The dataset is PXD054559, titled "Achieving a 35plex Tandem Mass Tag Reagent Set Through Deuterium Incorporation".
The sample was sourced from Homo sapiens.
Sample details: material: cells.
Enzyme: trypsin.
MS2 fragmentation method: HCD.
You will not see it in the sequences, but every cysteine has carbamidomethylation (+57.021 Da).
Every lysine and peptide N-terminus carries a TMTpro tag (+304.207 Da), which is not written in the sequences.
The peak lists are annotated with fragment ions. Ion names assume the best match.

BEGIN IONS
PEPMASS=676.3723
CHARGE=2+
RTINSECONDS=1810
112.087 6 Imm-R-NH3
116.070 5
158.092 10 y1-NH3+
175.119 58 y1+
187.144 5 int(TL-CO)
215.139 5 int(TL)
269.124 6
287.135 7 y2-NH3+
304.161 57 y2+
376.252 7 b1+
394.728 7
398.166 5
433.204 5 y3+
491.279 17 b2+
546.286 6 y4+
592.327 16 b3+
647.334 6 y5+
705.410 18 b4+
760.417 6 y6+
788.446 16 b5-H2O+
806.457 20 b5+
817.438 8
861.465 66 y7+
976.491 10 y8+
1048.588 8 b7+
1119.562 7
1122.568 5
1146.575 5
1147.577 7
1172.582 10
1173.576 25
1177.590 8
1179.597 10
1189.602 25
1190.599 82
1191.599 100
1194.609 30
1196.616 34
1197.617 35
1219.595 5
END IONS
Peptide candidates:
1. ADTLTLEER, very strong, 99%
Modified residues: only the fixed ones
Mass error: -1.1 ppm
Bonds covered: 8 of 8
Protein: Septin-9 (SEPTIN9, Q9UHD8)
Residues: 446-454
Neutral mass: 1350.730 Da